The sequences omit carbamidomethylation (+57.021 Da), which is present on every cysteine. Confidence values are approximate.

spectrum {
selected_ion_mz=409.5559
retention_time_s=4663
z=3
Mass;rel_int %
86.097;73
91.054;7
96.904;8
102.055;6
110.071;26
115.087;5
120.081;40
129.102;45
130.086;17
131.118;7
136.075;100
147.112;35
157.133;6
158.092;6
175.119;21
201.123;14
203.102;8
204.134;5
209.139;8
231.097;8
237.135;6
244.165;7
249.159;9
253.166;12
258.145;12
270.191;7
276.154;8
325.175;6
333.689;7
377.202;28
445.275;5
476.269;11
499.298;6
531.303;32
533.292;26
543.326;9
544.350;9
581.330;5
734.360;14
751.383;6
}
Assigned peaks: 86.097: immonium L/I; 102.055: immonium E; 120.081: immonium F; 129.102: y1-H2O+; 130.086: y1-NH3+; 136.075: immonium Y; 147.112: y1+; 201.123: int VT; 203.102: int TE-CO; 231.097: int TE; 253.166: b2-NH3+; 258.145: y2-H2O+; 270.191: b2+; 276.154: y2+; 377.202: y3+; 476.269: y4+; 531.303: b4+; 533.292: y5+; 734.360: b6-NH3+; 751.383: b6+
Likeliest peptide: LRFNYGVTEK [high]
Formula: C56H87N15O16 | Bonds covered: 7 of 9 | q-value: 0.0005

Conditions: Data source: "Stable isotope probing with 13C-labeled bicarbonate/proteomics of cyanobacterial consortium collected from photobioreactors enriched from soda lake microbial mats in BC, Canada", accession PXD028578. Conditions of this sample: organism: cyanobacterial consortium (Candidatus Phormidium alkaliphilum with heterotrophic bacteria); material: cell pellet; treatment: 13C-bicarbonate (2% 13C); setting: stirred photobioreactor, 16:8 h light:dark. Digestion of the proteins employed trypsin. Acquired on Q Exactive with HCD.